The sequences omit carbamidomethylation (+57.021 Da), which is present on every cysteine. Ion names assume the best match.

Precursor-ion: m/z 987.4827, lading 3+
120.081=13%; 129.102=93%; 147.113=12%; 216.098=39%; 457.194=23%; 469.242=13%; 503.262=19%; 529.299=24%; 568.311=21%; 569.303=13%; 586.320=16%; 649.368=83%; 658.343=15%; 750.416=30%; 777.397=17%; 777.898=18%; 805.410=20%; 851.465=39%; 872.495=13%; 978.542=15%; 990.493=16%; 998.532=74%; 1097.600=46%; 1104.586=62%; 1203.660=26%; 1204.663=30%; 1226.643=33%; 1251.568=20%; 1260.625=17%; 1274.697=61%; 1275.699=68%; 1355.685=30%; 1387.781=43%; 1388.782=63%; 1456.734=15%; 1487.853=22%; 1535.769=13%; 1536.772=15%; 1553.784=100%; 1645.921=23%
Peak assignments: no assignments
Suggested sequence: no reliable match

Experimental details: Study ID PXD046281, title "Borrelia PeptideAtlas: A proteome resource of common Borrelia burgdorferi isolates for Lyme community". Sample from Borreliella burgdorferi. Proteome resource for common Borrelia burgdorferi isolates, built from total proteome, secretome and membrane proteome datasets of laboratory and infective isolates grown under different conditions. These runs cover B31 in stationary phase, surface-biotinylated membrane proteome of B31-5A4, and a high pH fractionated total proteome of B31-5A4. Cultured spirochetes; membrane proteins enriched by surface biotinylation, total proteome fractionated by high pH reversed-phase chromatography; tryptic digests analysed by LC-MS/MS (Q Exactive and other instruments). Conditions of this sample: run type: fraction series; strain: B31-5A4; extract: total proteome, high pH reversed-phase fractionation; fraction: fraction 3.